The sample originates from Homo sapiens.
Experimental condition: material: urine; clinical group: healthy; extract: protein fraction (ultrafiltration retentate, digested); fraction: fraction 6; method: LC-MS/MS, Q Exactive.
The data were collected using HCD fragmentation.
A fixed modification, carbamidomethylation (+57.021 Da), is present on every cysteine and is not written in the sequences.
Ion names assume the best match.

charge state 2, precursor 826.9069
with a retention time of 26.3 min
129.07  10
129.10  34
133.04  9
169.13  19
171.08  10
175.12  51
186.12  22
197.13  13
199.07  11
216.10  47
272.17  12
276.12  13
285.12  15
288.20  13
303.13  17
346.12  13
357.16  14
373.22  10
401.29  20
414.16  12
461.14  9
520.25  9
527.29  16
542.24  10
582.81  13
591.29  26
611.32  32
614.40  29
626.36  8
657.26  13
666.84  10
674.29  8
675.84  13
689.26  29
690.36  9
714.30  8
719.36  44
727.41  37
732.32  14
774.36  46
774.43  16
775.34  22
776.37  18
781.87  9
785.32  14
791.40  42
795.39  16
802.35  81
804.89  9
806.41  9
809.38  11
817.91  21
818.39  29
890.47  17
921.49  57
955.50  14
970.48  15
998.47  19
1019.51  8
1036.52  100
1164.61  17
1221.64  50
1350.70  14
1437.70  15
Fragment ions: {"175.12": "y1", "288.20": "y2", "401.29": "y3", "614.40": "y6", "774.43": "y7", "921.49": "y8", "1036.52": "y9", "1164.61": "y10", "582.81": "y10++", "1221.64": "y11", "611.32": "y11++", "675.84": "y12++", "1437.70": "y13", "719.36": "y13++", "216.10": "b2", "303.13": "b3", "732.32": "b7", "666.84": "y12-H2O++", "199.07": "b2-NH3", "285.12": "b3-H2O", "414.16": "b4-H2O", "714.30": "b7-H2O", "817.91": "parent-H2O++", "818.39": "parent-NH3++", "186.12": "GK internal", "133.04": "imm C(cam)"}
Suggested sequence: TNSEGKDFCGGVIIR
Est. probability: 0.99
Monoisotopic mass: 1651.7988 Da; Mass error: +0.3 ppm; Backbone bonds with an ion: 11 of 14; Source protein: Vitamin K-dependent protein Z (PROZ, P22891); Residues: 195-209; Precursor neutral mass: 1651.799 Da